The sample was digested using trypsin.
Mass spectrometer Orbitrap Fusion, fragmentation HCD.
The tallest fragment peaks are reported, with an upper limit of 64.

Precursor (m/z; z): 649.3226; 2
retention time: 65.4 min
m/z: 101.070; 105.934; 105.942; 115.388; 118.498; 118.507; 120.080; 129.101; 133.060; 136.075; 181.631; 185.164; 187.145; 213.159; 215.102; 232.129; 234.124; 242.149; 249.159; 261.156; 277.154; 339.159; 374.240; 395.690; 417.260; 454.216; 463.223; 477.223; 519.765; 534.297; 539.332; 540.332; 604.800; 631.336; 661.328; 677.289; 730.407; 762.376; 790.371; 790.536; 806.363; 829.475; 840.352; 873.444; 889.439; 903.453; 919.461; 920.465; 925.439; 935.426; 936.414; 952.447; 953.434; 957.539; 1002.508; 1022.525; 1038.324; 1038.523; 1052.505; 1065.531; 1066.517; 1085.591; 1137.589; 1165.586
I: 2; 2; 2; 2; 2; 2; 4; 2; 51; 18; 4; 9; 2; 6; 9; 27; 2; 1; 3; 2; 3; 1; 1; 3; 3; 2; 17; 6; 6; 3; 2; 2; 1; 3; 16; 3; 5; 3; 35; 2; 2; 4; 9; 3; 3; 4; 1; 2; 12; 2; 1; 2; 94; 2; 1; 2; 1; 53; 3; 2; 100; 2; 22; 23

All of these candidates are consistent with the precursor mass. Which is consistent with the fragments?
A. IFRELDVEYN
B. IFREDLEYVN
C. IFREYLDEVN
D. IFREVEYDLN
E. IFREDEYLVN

E; IFREDEYLVN.

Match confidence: confident, 99%
Labelled peaks: b8 (1066.517), b7 (953.434), a8 (1038.523), y1 (133.060), b6 (790.371), y2 (232.129), b9 (1165.586), a9 (1137.589), imm(Y) (136.075), b5 (661.328), a7 (925.439), int. LV-CO (185.164), y2-NH3 (215.102), int. LV (213.159), b7++ (477.223), imm(F) (120.080), a6 (762.376), int. YL (277.154), int. YL-CO (249.159), b6++ (395.690), b3 (417.260), b2 (261.156), b7-H2O (935.426), b7-NH3 (936.414)